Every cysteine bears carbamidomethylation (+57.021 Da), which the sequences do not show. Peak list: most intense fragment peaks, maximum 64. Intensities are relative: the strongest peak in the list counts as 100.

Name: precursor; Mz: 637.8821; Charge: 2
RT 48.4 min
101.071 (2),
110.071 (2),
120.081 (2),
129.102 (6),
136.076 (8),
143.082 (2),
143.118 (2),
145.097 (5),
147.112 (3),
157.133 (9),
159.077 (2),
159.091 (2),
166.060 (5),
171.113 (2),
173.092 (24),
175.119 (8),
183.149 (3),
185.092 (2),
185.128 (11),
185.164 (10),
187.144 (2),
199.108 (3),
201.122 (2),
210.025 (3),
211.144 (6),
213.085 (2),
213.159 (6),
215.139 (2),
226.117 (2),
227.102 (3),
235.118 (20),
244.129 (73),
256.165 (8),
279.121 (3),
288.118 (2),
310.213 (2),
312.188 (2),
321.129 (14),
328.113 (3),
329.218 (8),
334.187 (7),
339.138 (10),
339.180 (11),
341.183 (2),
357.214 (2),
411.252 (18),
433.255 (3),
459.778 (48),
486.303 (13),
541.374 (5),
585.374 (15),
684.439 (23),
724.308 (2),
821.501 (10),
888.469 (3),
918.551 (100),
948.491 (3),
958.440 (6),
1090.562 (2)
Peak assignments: 175.119 = y1 +R; 486.303 = y4 +PTL; 585.374 = y5 +V; 684.439 = y6 +V; 821.501 = y7 +H; 411.252 = y7^2; 918.551 = y8 +P; 459.778 = y8^2; 173.092 = b2 +TA; 244.129 = b3 +A; 357.214 = b4 +I; 226.117 = b3-H2O; 145.097 = a2; 329.218 = a4; 143.082 = int(AA); 157.133 = int(AI-CO); 171.113 = int(PT-CO); 183.149 = int(IP-CO); 185.128 = int(AI); 187.144 = int(TL-CO); 199.108 = int(PT); 211.144 = int(IP); 215.139 = int(TL); 235.118 = int(PH); 256.165 = int(AAI); 334.187 = int(PHV); 433.255 = int(PHVV); 110.071 = Imm-H
Ranking:
1. TAAIPHVVPTLR 99%
Mods: none; Chemical formula: C58H99N17O15; Monoisotopic mass: 1273.7507 Da; Matched intensity: 77%; Bond coverage: 8 of 11; Precursor neutral mass: 1273.750 Da; Order not shown by the fragments: T1-A2, P9-L11

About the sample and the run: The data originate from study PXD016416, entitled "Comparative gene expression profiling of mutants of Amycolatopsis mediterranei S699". The sample was prepared from Amycolatopsis mediterranei S699. Cells lysed in SDS/DTT buffer with heat-freeze cycles and bead beating, acetone/TCA precipitation, trypsin digestion (in-solution or in-gel), nanoLC C18 reversed-phase with data-dependent MS/MS on an Orbitrap. Conditions of this sample: material: cells. Peptides were generated by digestion with trypsin. Instrument used: Q Exactive.